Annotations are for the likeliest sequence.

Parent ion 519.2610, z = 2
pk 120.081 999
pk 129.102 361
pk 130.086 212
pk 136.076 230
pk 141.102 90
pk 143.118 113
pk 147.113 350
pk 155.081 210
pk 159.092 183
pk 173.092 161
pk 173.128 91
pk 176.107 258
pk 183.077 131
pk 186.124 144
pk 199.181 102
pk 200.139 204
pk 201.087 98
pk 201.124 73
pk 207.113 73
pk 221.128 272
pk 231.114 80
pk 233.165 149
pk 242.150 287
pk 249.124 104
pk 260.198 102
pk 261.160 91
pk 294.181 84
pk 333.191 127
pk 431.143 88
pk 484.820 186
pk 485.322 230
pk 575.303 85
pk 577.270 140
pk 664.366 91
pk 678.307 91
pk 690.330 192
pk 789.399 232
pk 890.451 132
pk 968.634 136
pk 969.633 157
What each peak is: 147.113 y1, 260.198 y2, 575.303 y5, 690.330 y6, 789.399 y7, 890.451 y8, 249.124 b2, 129.102 y1-H2O, 130.086 y1-NH3, 231.114 b2-H2O, 221.128 a2, 431.143 internal DEDA, 120.081 F immonium
Likeliest peptide: FTVDEDALK
Match probability: 99%
Elemental formula: C46H72N10O17
Calculated monoisotopic mass: 1036.5077 Da
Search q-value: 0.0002
Observed mass: 1036.507 Da
Residues the ladder does not order: E5-A7

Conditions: The sample: organism: Metallosphaera javensis; material: whole cells; treatment: none (host monoculture). Protease used: trypsin. Spectra were acquired by HCD fragmentation; the instrument was Orbitrap Exploris 480.